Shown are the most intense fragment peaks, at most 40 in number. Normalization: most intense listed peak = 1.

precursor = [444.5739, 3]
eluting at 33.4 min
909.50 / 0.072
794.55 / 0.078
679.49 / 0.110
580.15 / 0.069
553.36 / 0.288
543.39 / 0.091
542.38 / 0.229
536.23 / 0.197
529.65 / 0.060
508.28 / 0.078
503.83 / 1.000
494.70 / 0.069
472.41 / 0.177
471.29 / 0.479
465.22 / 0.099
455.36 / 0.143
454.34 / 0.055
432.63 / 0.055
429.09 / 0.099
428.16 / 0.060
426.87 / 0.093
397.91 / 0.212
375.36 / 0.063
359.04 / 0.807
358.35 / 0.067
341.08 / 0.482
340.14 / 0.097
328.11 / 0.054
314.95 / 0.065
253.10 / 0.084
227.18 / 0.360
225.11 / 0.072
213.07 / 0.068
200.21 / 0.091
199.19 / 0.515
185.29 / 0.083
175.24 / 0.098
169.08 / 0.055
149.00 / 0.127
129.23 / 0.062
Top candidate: LLVPDDHAPQAR 99%
Modifications: none
Backbone bonds with an ion: 8 of 11
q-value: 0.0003
Order taken from the database: P9-A11
Identified fragments: y1 at 175.24 | a2 at 199.19 | b2 at 227.18 | y6++ at 340.14 | y7++ at 397.91 | y4-NH3 at 454.34 | y8++ at 455.36 | y4 at 471.29 | y4 13C at 472.41 | y9++ at 503.83 | y5 at 542.38 | y5 13C at 543.39 | y10++ at 553.36 | y6 at 679.49 | y7 at 794.55 | y8 at 909.50

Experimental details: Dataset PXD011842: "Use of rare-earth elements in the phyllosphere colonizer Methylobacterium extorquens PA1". The sample analysed here came from Methylorubrum extorquens PA1. Recorded for this sample: strain: PA1; material: bacterial cells. Enzyme: trypsin. Instrument = Orbitrap Fusion; fragmentation = HCD. Expect fragment mass errors of up to 0.5 m/z.